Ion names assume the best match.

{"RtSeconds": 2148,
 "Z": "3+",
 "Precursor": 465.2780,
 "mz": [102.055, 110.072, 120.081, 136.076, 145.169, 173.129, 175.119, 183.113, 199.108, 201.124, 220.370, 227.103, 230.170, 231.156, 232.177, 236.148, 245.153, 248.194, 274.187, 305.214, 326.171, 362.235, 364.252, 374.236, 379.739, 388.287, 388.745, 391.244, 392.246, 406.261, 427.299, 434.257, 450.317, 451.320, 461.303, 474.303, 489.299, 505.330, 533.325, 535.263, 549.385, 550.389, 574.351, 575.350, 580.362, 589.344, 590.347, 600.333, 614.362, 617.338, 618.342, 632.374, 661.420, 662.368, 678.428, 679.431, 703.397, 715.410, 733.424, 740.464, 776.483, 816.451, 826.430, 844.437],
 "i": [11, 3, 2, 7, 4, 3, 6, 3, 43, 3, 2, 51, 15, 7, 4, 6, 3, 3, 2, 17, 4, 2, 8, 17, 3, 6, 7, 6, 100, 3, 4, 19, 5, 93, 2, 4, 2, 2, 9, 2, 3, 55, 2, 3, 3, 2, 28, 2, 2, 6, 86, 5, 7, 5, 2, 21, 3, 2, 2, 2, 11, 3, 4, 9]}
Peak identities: 451.320: y1 +K(tmtpro), 550.389: y2 +V, 679.431: y3 +E, 776.483: y4 +P, 388.745: y4++, 392.246: b1 +(tmtpro)-S, 489.299: b2 +P, 618.342: b3 +E, 844.437: b5 +PE, 661.420: y3-H2O, 379.739: y4-H2O++, 600.333: b3-H2O, 826.430: b5-H2O, 364.252: a1, 461.303: a2, 590.347: a3, 199.108: internal PE-CO, 227.103: internal PE, 326.171: internal PEV, 102.055: imm E, 305.214: tag ion
Shortlist:
- (tmtpro)-SPEPEVK(tmtpro) (99%)
Calculated mass: 1392.8110 Da; Error: +0.9 ppm; Protein's organism: Arabidopsis thaliana; Precursor neutral mass: 1392.812 Da

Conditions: The sample was sourced from Arabidopsis thaliana. Experimental condition: material: seedlings; medium: MS solid medium. The protease used was trypsin. Acquired on Q Exactive HF with HCD.